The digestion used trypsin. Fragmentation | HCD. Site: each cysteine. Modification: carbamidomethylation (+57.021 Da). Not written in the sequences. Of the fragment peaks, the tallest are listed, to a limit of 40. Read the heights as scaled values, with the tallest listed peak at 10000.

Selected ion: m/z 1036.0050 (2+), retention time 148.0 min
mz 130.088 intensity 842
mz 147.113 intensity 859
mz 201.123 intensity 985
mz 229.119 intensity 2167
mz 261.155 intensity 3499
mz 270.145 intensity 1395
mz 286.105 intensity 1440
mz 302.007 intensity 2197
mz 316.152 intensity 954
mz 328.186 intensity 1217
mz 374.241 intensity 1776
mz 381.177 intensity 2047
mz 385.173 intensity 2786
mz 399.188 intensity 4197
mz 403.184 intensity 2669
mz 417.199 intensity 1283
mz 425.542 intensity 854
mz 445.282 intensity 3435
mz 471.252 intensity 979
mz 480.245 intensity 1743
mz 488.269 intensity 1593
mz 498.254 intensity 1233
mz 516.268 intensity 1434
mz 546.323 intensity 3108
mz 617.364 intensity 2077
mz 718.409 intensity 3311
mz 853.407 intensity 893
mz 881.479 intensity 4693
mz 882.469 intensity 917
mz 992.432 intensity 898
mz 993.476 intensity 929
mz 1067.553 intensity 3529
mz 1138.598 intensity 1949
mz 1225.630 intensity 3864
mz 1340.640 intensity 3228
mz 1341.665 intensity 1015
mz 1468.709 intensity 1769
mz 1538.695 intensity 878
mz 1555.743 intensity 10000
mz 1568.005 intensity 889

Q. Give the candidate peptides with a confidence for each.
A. IDSTVSQDSAWYTATAINK - secure, 99%

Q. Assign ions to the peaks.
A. 147.113 (y1), 261.155 (y2), 374.241 (y3), 445.282 (y4), 546.323 (y5), 617.364 (y6), 718.409 (y7), 881.479 (y8), 1067.553 (y9), 1138.598 (y10), 1225.630 (y11), 1340.640 (y12), 1468.709 (y13), 1555.743 (y14), 229.119 (b2), 316.152 (b3), 417.199 (b4), 516.268 (b5), 130.088 (y1-NH3), 1538.695 (y14-NH3), 399.188 (b4-H2O), 498.254 (b5-H2O), 201.123 (a2), 488.269 (a5), 403.184 (DSTV internal)

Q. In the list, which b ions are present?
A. b2, b3, b4 and b5.

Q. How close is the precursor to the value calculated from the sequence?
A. The m/z calculates to 1036.0026, so the error is +2.4 ppm.